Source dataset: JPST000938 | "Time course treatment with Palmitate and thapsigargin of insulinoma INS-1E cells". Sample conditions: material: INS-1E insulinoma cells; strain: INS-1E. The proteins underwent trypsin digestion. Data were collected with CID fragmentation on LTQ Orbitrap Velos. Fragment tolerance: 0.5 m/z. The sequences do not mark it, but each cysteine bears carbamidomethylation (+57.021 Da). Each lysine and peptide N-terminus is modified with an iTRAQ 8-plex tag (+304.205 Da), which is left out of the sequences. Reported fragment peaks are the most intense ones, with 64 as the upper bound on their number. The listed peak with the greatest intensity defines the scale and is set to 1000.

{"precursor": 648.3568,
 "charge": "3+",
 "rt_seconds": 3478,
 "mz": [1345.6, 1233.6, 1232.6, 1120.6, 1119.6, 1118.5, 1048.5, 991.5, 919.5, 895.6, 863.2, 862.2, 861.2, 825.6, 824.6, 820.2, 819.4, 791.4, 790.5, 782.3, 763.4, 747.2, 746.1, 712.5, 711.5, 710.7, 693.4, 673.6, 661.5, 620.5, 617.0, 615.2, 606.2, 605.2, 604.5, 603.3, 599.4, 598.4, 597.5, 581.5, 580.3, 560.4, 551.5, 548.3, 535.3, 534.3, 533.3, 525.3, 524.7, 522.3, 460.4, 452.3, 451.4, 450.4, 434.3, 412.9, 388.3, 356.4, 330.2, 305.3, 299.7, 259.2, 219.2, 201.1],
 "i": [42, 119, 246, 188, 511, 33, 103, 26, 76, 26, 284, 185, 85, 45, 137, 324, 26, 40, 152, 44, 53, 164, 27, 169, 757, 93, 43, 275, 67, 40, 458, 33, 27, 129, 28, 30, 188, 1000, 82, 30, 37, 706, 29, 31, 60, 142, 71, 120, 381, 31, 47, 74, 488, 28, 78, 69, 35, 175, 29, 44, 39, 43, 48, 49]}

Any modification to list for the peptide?
Yes, the following: oxidation on M10.

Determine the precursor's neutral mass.
By the relation M = (m/z − 1.00728) × 3, M is 1942.049 Da.

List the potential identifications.
ENLEEEAIIM(ox)K
Estimated probability: 0.99

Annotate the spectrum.
299.7 (y2^2+) | 356.4 (y3^2+) | 412.9 (y4^2+) | 451.4 (y1) | 452.3 (y1 M+1) | 460.4 (b5^2+) | 524.7 (b6^2+) | 548.3 (b2) | 551.5 (b7-H2O^2+) | 560.4 (b7^2+) | 580.3 (y2-H2O) | 598.4 (y2) | 599.4 (y2 M+1) | 617.0 (b8^2+) | 661.5 (b3) | 673.6 (b9^2+) | 693.4 (y3-H2O) | 711.5 (y3) | 712.5 (y3 M+1) | 747.2 (b10^2+) | 790.5 (b4) | 791.4 (b4 M+1) | 824.6 (y4) | 825.6 (y4 M+1) | 895.6 (y5) | 919.5 (b5) | 1048.5 (b6) | 1119.6 (b7) | 1120.6 (b7 M+1) | 1232.6 (b8) | 1233.6 (b8 M+1)

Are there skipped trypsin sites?
No, none.

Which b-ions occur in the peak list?
b2, b3, b4, b5, b6, b7, b8, b9 and b10.